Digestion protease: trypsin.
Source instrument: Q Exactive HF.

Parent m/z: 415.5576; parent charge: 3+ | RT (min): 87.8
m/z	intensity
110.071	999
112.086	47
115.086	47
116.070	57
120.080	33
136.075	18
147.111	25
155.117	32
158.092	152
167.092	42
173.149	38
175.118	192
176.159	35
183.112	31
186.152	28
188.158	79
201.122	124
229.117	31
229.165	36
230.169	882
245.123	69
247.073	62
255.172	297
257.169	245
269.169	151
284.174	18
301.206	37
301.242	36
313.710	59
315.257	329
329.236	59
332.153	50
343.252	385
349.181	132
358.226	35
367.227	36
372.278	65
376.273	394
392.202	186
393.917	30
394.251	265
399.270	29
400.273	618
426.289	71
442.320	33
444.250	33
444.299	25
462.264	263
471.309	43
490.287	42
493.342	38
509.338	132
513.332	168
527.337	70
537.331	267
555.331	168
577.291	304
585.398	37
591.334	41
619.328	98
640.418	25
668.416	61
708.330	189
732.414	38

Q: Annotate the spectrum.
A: y1 = 175.12; y3 = 349.18; y4 = 462.26; y5 = 577.29; y6 = 708.33; b1 = 343.25; b2 = 400.27; b3 = 537.33; b3 2+ = 269.17; b5 2+ = 392.20; y1-NH3 = 158.09; y2-NH3 = 245.12; y3-NH3 = 332.15; y4-H2O = 444.25; a1 = 315.26; a2 = 372.28; a3 = 509.34; int LS-H2O = 183.11; int LS = 201.12; int DL = 229.12; int MD = 247.07; Imm-H = 110.07; Imm-R-NH3 = 112.09; cleaved tag = 230.17

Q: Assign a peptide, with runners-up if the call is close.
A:
1. (tmt)-LGHMDLSSR	confident

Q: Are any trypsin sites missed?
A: Missed cleavages: none.

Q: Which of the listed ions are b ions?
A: b1, b2, b3 and b5.

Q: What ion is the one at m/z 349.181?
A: The peak at m/z 349.181 is assigned to y3, which represents the last 3 residues (SSR), charge 1+.

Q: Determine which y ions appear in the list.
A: y1, y3, y4, y5 and y6.